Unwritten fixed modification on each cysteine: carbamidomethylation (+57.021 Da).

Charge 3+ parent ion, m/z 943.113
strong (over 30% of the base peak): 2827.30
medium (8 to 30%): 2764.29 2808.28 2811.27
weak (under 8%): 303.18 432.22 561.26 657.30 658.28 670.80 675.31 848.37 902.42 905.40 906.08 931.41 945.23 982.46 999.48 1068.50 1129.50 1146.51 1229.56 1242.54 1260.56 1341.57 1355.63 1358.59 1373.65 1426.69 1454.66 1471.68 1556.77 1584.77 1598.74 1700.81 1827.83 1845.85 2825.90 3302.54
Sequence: FNKDQQSAFYEILN[Ammonia-loss]M[Oxidation]PNLNEEQR
Probability: 30%
Other possibilities: other - 70%
Neutral mass: 2826.317 Da
Peak labels:
y2: 303.18
y3: 432.22
y4: 561.26
y5-H2O: 657.30
y5-NH3: 658.28
b11-H2O++: 670.80
y5: 675.31
y7: 902.42
y8-NH3: 982.46
y8: 999.48
b18-NH3++: 1068.50
y9-NH3: 1129.50
y9: 1146.51
b10: 1229.56
b11-NH3: 1341.57
b11: 1358.59
b12-NH3: 1454.66
b12: 1471.68
a13: 1556.77
b13: 1584.77
y13: 1598.74
prec: 2827.30

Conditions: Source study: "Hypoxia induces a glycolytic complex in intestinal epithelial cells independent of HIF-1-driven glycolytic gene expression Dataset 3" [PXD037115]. This sample is of Homo sapiens origin. The sample: strain: Caco-2; material: cells. Digested with trypsin. Instrument of acquisition: Q Exactive. Fragment peaks have been charge-reduced to 1+ wherever their charge could be determined.